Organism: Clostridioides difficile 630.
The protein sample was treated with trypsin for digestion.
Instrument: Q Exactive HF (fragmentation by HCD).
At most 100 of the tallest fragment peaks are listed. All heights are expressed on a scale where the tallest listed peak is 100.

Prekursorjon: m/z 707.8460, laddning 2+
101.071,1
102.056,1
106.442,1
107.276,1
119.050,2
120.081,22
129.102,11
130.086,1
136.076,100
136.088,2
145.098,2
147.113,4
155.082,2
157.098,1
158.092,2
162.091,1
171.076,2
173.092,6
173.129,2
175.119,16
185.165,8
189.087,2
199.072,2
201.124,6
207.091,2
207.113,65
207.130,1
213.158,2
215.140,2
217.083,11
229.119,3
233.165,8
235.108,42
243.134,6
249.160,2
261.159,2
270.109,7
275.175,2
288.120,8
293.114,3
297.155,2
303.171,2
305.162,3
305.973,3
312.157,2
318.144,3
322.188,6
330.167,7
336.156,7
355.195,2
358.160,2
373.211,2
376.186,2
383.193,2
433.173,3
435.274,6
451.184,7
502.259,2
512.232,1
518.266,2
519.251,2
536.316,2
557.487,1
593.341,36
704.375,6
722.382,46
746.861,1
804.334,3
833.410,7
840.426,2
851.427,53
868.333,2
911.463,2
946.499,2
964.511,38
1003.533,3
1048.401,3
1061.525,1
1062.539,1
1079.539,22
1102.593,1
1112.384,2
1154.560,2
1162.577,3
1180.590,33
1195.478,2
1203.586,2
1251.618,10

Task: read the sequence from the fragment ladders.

The neutral mass is 1413.677 Da for the 2+ precursor at m/z 707.8460.

Beginning at water plus a proton (19.018), read the y ions from the C-terminus:
y1 175.119: +156.101 = R
y2 322.188: +147.069 = F
y3 435.274: +113.086 = L/I
y4 536.316: +101.042 = T
y5 593.341: +57.025 = G
y6 722.382: +129.041 = E
y7 851.427: +129.045 = E
y8 964.511: +113.084 = L/I
y9 1079.539: +115.028 = D
y10 1180.590: +101.051 = T
y11 1251.618: +71.028 = A
Gap from the last y ion to MH+: 163.07 = Y

b-ion ladder, read starting at the N-terminus, from a single proton (1.007):
b2 235.108: +234.101 = tentatively A + Y, or F + S, or H + P, order unknown
b3 336.156: +101.048 = T
b4 451.184: +115.028 = D

The peptide that matches is YATDLEEGTLFR, with a calculated mass of 1413.678 Da. The steps do not tell L from I, so the letters chosen there are not shown by the ladders.

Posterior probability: 99%
Peak assignments: 175.119 -> y(1); 322.188 -> y(2); 435.274 -> y(3); 536.316 -> y(4); 593.341 -> y(5); 722.382 -> y(6); 851.427 -> y(7); 964.511 -> y(8); 1079.539 -> y(9); 1180.590 -> y(10); 1251.618 -> y(11); 235.108 -> b(2); 336.156 -> b(3); 451.184 -> b(4); 158.092 -> y(1)-NH3; 305.162 -> y(2)-NH3; 704.375 -> y(6)-H2O; 833.410 -> y(7)-H2O; 946.499 -> y(8)-H2O; 1061.525 -> y(9)-H2O; 1162.577 -> y(10)-H2O; 318.144 -> b(3)-H2O; 433.173 -> b(4)-H2O; 207.113 -> a(2); 145.098 -> int AT-CO; 155.082 -> int AT-H2O; 173.092 -> int AT; 189.087 -> int TD-CO; 199.072 -> int TD-H2O; 201.124 -> int DL-CO; 215.140 -> int TL; 217.083 -> int TD; 229.119 -> int DL; 233.165 -> int LF-CO; 243.134 -> int LE; 261.159 -> int LF; 270.109 -> int ATD-H2O; 288.120 -> int ATD; 312.157 -> int TDL-H2O; 330.167 -> int TDL; 358.160 -> int DLE; 102.056 -> imm E; 120.081 -> imm F; 136.076 -> imm Y